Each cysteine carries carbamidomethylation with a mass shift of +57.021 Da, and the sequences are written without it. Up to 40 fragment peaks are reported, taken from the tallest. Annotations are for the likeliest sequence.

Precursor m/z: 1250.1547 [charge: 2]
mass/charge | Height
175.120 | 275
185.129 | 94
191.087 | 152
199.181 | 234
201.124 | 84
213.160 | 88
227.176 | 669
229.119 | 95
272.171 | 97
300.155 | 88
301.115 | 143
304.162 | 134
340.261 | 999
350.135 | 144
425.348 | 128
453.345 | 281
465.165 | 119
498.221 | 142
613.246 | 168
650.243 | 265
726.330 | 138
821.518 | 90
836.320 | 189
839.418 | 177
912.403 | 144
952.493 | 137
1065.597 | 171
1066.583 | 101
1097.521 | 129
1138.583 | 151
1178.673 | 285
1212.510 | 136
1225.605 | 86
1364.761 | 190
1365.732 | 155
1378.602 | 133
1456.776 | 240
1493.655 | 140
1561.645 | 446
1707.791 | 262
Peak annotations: 227.176 -> b2, 340.261 -> b3, 453.345 -> b4, 821.518 -> b8, 1065.597 -> b10, 1178.673 -> b11, 1364.761 -> b12, 185.129 -> y2-18, 199.181 -> a2, 425.348 -> a4, 300.155 -> internal-ADL, 301.115 -> internal-GQD, 350.135 -> internal-DYA, 465.165 -> internal-DYAD, 498.221 -> internal-PDGVE, 613.246 -> internal-PDGVED
Call: IILLPDGVEDLWGQDYADLVALA
Estimated confidence: 0.90
Backbone bonds with an ion: 7 of 22
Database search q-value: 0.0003
Organism: Streptomyces rimosus
Measured neutral mass: 2498.295 Da

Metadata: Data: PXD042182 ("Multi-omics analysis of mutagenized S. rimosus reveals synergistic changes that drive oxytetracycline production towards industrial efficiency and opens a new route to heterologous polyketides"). The specimen is from Streptomyces rimosus subsp. rimosus. Conditions of this sample: material: cells. The peptides come from proteins digested with trypsin. Instrument | Q Exactive HF. Fragments with a clear isotope pattern were recalculated as singly charged ions.